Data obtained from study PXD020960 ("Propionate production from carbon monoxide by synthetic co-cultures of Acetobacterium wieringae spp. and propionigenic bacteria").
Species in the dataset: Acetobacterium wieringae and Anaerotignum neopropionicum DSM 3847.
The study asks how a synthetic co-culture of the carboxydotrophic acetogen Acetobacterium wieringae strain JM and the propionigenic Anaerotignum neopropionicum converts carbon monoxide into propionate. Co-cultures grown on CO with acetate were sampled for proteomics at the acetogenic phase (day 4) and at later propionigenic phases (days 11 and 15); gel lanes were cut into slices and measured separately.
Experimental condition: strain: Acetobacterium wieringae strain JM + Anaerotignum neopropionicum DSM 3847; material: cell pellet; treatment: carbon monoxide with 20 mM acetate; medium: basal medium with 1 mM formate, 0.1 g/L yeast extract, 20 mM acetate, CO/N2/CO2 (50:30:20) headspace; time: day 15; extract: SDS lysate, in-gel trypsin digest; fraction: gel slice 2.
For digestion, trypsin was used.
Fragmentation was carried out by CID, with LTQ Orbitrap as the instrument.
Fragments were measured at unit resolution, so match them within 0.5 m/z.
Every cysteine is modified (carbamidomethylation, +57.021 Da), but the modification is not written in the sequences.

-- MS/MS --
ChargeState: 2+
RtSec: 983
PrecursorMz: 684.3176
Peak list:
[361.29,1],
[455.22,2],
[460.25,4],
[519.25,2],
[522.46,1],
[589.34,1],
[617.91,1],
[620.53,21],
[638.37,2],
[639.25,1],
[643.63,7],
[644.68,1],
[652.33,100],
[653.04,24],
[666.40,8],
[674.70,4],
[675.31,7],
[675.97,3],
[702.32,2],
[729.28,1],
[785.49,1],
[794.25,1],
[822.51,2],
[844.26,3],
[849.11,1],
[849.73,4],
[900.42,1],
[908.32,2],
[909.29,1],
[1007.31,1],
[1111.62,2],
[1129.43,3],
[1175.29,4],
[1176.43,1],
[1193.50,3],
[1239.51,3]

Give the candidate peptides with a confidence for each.
KGAM[+15.9949]DM[+15.9949]LEVADR 99%

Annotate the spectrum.
460.25 [y4]; 1239.51 [y11]; 620.53 [y11++]; 519.25 [b5]; 666.40 [b6]; 908.32 [b8]; 1193.50 [b11]; 638.37 [a6]; 675.31 [p-H2O++]; 909.29 [b8 13C]

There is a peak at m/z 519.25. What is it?
The ion at m/z 519.25 is b5, corresponding to the first 5 residues (KGAMD), charge 1+.